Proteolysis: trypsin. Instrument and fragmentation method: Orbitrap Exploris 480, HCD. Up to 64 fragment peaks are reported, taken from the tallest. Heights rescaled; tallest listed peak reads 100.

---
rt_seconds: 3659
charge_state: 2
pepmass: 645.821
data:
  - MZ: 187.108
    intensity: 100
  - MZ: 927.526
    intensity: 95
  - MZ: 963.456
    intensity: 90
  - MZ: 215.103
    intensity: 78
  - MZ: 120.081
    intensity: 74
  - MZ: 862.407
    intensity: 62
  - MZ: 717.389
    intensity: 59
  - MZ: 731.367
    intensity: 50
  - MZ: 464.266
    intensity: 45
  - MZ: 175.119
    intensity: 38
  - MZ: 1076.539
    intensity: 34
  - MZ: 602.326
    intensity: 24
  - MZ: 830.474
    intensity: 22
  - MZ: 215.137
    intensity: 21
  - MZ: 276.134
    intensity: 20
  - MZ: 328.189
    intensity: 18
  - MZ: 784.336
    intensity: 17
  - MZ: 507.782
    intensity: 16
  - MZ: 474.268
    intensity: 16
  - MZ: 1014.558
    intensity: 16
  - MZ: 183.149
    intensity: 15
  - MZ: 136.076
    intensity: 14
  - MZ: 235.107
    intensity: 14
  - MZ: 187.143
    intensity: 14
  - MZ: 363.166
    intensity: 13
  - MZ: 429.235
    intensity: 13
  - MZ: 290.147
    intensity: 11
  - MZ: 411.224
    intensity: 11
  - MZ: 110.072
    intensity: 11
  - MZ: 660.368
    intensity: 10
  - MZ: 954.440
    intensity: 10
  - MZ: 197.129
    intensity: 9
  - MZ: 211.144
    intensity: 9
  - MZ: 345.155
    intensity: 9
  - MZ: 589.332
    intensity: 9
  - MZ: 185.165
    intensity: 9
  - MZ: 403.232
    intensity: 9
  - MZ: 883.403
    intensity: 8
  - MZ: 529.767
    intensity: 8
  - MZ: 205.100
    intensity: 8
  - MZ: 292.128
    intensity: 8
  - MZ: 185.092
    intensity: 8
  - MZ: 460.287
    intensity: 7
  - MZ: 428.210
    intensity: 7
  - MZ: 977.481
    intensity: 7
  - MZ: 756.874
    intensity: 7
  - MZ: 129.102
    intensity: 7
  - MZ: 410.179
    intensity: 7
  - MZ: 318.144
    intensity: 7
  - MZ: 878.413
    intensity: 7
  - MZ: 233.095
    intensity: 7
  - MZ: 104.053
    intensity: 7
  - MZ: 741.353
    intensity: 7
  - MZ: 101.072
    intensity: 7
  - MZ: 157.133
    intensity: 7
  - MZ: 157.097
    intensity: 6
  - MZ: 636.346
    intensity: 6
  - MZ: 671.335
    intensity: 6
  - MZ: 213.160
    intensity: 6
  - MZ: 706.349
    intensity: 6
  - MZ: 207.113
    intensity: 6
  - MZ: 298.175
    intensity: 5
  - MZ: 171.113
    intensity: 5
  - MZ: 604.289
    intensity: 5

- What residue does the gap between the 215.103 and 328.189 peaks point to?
  The gap is 113.086, which matches leucine or isoleucine (L/I), residue mass 113.084.

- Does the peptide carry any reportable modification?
  No reportable modification.

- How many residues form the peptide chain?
  Number of residues: 11.

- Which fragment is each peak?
  101.072 immonium Q; 104.053 immonium M; 175.119 y1; 185.165 internal-VL-CO; 187.108 a2; 187.143 internal-LT-CO; 197.129 internal-LT-H2O; 205.100 internal-TM-CO; 213.160 internal-VL; 215.103 b2; 215.137 internal-LT; 233.095 internal-TM; 290.147 y2; 328.189 b3; 403.232 y3; 411.224 b4-H2O; 429.235 b4; 474.268 y4; 529.767 y9-H2O²⁺; 602.326 y5; 731.367 y6; 862.407 y7; 963.456 y8; 1076.539 y9

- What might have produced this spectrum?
  #1 DVLTMEQALDR	99%
Further peaks fit a co-eluting peptide: AGFSPLGAETALR, 2+, precursor 645.35. Ions: 276.134 b3; 363.166 b4; 460.287 y4; 589.332 y5; 660.368 y6; 717.389 y7; 830.474 y8; 927.526 y9; 1014.558 y10